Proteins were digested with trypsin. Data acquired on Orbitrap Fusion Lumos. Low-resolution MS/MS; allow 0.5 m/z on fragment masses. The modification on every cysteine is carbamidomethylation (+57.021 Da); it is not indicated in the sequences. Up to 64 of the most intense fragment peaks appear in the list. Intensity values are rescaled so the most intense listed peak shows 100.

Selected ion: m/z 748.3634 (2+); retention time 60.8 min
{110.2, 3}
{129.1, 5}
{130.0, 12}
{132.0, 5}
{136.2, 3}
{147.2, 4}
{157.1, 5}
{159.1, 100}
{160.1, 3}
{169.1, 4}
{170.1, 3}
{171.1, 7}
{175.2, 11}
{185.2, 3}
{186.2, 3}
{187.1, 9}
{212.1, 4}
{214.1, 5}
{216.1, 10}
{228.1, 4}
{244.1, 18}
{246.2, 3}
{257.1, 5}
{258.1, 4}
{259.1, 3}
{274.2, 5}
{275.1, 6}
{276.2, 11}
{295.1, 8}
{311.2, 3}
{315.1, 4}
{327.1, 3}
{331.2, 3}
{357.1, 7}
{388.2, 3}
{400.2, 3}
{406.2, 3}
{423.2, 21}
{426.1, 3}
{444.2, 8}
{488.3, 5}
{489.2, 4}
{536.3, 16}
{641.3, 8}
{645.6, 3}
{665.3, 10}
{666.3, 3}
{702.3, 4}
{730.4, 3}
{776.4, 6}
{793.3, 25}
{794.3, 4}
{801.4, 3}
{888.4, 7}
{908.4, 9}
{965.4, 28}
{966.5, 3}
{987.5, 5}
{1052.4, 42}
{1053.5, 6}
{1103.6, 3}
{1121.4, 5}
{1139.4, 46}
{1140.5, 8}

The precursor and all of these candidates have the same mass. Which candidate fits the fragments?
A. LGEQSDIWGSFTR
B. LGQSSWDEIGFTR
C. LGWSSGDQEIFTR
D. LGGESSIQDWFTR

The answer is C.

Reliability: near certain
Annotation: y1-18 157.1 | immonium W 159.1 | b2 171.1 | y1 175.2 | y2 276.2 | b3 357.1 | y3-17 406.2 | y3 423.2 | b4-18 426.1 | b4 444.2 | y4 536.3 | y5 665.3 | y5 isotope 666.3 | y6-17 776.4 | y6 793.3 | y6 isotope 794.3 | y7 908.4 | y8 965.4 | y8 isotope 966.5 | y9 1052.4 | y9 isotope 1053.5 | y10-18 1121.4 | y10 1139.4 | y10 isotope 1140.5